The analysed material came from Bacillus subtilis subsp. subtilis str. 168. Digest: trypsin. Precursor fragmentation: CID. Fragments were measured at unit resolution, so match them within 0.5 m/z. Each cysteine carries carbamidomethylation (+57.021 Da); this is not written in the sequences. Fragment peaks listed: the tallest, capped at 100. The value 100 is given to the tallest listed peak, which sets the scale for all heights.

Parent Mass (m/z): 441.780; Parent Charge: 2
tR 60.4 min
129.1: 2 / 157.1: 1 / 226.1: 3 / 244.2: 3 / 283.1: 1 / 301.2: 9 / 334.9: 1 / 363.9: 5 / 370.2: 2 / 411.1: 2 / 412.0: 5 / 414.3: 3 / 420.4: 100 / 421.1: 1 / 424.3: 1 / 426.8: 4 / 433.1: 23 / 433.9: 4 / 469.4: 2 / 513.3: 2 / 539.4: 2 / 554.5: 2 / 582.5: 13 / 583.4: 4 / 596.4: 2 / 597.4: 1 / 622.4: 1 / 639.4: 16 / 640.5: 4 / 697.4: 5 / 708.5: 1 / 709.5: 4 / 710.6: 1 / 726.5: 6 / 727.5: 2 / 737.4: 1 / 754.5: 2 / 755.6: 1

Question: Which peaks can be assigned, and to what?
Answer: 244.2: y2, 301.2: y3, 363.9: y7^2, 370.2: b3, 414.3: y4, 513.3: y5, 582.5: b5, 583.4: b5 M+1, 639.4: b6, 640.5: b6 M+1, 709.5: y7-17, 710.6: y7-17 M+1, 726.5: y7, 727.5: y7 M+1

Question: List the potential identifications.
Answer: [Carbamyl]-IGRVLGPK (confidence 85%); else anything else (confidence 15%)

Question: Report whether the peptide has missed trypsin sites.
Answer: 1 skipped, after R3.

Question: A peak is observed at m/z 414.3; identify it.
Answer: Peak m/z 414.3 -> y4: the last 4 residues (LGPK), charge 1+.

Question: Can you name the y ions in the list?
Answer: y2, y3, y4, y5 and y7.

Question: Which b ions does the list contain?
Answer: b3, b5 and b6.